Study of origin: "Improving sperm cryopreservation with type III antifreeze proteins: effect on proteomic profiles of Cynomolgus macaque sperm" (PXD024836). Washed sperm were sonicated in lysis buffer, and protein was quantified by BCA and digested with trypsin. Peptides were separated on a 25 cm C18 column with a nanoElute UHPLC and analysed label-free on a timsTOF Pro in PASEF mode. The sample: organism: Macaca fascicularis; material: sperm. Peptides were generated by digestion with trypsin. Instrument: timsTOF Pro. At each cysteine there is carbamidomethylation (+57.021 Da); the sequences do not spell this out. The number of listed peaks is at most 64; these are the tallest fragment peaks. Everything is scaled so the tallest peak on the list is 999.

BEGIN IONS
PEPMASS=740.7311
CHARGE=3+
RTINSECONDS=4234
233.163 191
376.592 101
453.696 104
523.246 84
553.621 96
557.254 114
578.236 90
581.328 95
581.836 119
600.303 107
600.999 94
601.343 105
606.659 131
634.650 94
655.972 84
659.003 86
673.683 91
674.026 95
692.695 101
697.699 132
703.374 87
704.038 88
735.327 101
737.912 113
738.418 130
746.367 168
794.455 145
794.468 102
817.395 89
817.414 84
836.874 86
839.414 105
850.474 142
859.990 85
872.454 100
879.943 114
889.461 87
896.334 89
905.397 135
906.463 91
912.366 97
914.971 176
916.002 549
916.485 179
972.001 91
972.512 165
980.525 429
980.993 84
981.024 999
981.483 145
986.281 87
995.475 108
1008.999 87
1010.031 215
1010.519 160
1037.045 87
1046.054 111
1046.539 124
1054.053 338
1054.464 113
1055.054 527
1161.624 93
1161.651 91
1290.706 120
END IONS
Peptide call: LFEDQLALEHLDRPQLVAL - 90%
Formula: C101H162N26O30 | Calculated mass: 2219.1950 Da | Precursor neutral mass: 2219.171 Da | Residues whose order the peaks leave open: D4-Q5, H10-P14, Q15-L19
Fragment assignments:
1161.651	y10
581.328	y10²⁺
1290.706	y11
737.912	y13²⁺
794.468	y14²⁺
916.002	y16²⁺
980.525	y17²⁺
1054.053	y18²⁺
746.367	b6
817.414	b7
839.414	b14²⁺
972.001	y17-NH3²⁺
233.163	a2
738.418	y13²⁺+i
981.024	y17²⁺+i